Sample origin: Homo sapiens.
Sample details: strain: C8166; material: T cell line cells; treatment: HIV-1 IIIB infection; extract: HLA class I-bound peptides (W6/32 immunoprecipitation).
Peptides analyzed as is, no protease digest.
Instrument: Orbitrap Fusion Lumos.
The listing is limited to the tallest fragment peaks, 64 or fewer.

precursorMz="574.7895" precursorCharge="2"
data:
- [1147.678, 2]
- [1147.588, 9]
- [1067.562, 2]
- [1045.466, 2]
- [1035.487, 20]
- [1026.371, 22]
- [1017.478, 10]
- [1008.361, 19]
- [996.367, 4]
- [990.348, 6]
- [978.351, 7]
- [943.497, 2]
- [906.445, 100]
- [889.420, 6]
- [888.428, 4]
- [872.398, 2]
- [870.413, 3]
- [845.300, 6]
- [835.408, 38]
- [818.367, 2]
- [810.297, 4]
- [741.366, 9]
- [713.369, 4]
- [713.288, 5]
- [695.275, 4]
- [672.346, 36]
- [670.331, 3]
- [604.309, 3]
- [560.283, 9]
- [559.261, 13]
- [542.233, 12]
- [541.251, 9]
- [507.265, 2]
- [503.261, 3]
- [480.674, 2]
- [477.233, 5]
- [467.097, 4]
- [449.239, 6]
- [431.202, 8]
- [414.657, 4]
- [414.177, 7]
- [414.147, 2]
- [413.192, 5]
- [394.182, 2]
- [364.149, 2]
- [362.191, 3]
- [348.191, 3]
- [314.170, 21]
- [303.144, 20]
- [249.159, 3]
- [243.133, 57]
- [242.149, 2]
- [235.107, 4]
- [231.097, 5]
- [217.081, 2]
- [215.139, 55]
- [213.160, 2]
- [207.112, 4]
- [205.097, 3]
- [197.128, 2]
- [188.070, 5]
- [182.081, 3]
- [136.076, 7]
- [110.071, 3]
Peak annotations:
303.14	y2 +HF
431.20	y3 +Q
559.26	y4 +Q
672.35	y5 +I
835.41	y6 +Y
906.45	y7 +A
1035.49	y8 +E
243.13	b2 +LE
314.17	b3 +A
477.23	b4 +Y
413.19	y3-H2O
414.18	y3-NH3
541.25	y4-H2O
542.23	y4-NH3
889.42	y7-NH3
1017.48	y8-H2O
215.14	a2
449.24	a4
207.11	int AY-CO
235.11	int AY
242.15	int IQ
348.19	int AYI
364.15	int EAY
394.18	int QQH
507.27	int IQQH
110.07	Imm-H
136.08	Imm-Y
First choice: LEAYIQQHF
Estimated confidence: near certain, 99%
Competing matches: none found
Modified residues: none; Molecular formula: C54H77N13O15; Calculated monoisotopic mass: 1147.5662 Da; Precursor error: -1.5 ppm; Bond coverage: 7 of 8; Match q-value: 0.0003; Organism: Homo sapiens; Observed mass: 1147.564 Da; Order not shown by the fragments: H8-F9